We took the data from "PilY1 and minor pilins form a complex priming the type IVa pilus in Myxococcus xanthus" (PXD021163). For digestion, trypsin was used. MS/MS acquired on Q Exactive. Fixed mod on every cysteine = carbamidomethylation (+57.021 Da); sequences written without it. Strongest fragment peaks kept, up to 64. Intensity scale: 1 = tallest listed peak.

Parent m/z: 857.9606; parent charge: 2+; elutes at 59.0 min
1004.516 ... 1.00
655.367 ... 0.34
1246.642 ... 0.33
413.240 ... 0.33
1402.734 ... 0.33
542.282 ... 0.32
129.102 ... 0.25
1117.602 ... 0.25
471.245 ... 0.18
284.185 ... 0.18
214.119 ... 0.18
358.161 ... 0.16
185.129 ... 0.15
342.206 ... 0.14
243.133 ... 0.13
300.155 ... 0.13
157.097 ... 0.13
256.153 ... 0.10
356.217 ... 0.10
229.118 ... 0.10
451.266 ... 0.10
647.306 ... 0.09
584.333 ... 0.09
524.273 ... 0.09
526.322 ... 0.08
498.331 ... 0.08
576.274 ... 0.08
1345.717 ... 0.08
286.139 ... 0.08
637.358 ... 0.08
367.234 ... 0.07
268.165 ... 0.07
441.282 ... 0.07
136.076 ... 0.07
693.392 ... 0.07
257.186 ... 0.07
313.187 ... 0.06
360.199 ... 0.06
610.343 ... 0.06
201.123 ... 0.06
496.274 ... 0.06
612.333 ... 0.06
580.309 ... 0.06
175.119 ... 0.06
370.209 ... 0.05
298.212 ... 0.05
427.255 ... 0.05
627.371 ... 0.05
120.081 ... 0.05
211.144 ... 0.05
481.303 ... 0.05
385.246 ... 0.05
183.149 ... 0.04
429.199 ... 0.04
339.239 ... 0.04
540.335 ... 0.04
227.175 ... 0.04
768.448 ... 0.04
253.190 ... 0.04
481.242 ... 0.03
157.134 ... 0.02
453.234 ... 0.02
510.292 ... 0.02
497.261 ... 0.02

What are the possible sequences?
GVGVGVELPFLASEQGR
Reliability: secure, 99%

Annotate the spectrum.
120.081 is immonium F, 129.102 is a2, 157.097 is b2, 157.134 is int. LA-CO, 175.119 is y1, 183.149 is int. LP-CO, 185.129 is int. LA, 201.123 is int. VE-CO, 211.144 is int. LP, 214.119 is b3, 229.118 is int. VE, 243.133 is int. EL, 286.139 is int. GVE, 313.187 is b4, 360.199 is y3, 370.209 is b5, 451.266 is b6-H2O, 576.274 is y5, 580.309 is b7-H2O, 647.306 is y6, 693.392 is b8-H2O, 1004.516 is y9, 1117.602 is y10, 1246.642 is y11, 1345.717 is y12, 1402.734 is y13

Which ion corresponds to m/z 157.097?
At m/z 157.097 the ion is b2, which denotes the first 2 residues (GV), charge 1+.